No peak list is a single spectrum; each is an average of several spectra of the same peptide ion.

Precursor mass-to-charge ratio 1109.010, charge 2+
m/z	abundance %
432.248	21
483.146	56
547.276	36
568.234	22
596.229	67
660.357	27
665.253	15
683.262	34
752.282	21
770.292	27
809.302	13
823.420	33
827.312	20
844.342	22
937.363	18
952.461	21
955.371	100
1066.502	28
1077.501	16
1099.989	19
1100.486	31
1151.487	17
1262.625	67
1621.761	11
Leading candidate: DGYM[Oxidation]ISSGQPVNEYIDSAVR
Estimated probability: 99%
Mods: oxidation on M4; Chemical formula: C94H145N25O35S
Peak labels: y4 (432.248), b4 (483.146), y5 (547.276), a5 (568.234), b5 (596.229), y6 (660.357), b6-H2O (665.253), b6 (683.262), b7-H2O (752.282), b7 (770.292), b8-H2O (809.302), y7 (823.420), b8 (827.312), b9-H2O (937.363), y8 (952.461), b9 (955.371), y9 (1066.502), p-H2O 2+ (1099.989), p-NH3 2+ (1100.486), b11 (1151.487), y11 (1262.625), y15 (1621.761)

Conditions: The sample originates from Zea mays. Fragmentation: CID.